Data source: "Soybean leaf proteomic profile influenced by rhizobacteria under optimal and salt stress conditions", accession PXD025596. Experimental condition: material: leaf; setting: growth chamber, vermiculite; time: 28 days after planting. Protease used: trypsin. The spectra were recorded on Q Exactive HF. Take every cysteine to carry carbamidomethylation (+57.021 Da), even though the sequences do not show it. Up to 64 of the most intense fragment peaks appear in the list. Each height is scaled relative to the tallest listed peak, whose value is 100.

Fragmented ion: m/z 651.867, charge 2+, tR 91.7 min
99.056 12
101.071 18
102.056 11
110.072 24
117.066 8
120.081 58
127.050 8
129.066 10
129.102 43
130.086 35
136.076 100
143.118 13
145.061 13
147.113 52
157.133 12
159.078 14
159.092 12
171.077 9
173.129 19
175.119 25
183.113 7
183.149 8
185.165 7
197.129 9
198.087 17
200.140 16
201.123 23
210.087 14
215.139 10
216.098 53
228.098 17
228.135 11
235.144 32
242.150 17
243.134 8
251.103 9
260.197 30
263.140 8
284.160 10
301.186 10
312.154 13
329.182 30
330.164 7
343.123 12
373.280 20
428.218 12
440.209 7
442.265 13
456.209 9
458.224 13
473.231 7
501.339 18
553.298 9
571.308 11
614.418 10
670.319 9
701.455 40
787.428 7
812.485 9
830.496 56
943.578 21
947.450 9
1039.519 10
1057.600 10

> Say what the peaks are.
{"y1 +K": 147.113, "y2 +I": 260.197, "y3 +I": 373.280, "y4 +Q": 501.339, "y5 +I": 614.418, "y6 +S": 701.455, "y7 +E": 830.496, "y8 +L": 943.578, "b2 +GS": 145.061, "b5 +TNL": 473.231, "y1-H2O": 129.102, "y1-NH3": 130.086, "y7-H2O": 812.485, "b2-H2O": 127.050, "b3-H2O": 228.098, "b4-NH3": 343.123, "b5-NH3": 456.209, "a2": 117.066, "LES-H2O internal": 312.154, "TNL internal": 329.182, "LES internal": 330.164, "SIQI internal": 442.265, "TNLE internal": 458.224, "immonium Q": 101.071, "immonium E": 102.056}

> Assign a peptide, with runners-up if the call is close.
  GSTNLESIQIIK | very high

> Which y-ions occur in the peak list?
y1, y2, y3, y4, y5, y6, y7 and y8.

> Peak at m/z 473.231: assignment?
The ion b5 accounts for m/z 473.231: the first 5 residues (GSTNL), charge 1+.

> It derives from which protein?
T-complex protein 1 subunit beta (LOC100794780, I1LKU1), residues 187 to 198 (other genes whose proteins hold it: 1).

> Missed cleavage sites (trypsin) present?
Zero.